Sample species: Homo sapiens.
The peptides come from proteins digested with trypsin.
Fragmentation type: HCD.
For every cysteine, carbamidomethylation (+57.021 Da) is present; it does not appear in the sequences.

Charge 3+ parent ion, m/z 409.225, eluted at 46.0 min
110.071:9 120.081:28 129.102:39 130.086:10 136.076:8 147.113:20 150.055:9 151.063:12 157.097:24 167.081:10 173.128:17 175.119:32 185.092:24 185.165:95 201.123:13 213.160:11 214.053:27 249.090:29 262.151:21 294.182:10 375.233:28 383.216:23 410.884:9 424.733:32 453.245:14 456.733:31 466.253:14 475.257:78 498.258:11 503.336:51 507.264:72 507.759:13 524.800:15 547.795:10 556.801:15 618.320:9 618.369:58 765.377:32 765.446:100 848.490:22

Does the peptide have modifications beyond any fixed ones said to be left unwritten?
Yes, the peptide bears oxidation on M4.

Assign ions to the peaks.
175.119: y1+ +R
262.151: y2+ +S
375.233: y3+ +L
503.336: y4+ +K
383.216: y6++ +FD
456.733: y7++ +M[Oxidation]
507.264: y8++ +T
556.801: y9++ +V
213.160: b2+ +LV
424.733: y7-CH4SO++
475.257: y8-CH4SO++
498.258: y8-H2O++
547.795: y9-H2O++
185.165: a2+
173.128: VT-CO internal
201.123: VT internal
249.090: TM[Oxidation] internal
120.081: imm(F)

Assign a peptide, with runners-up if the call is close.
{"LVTM[Oxidation]FDKLSR": 0.99}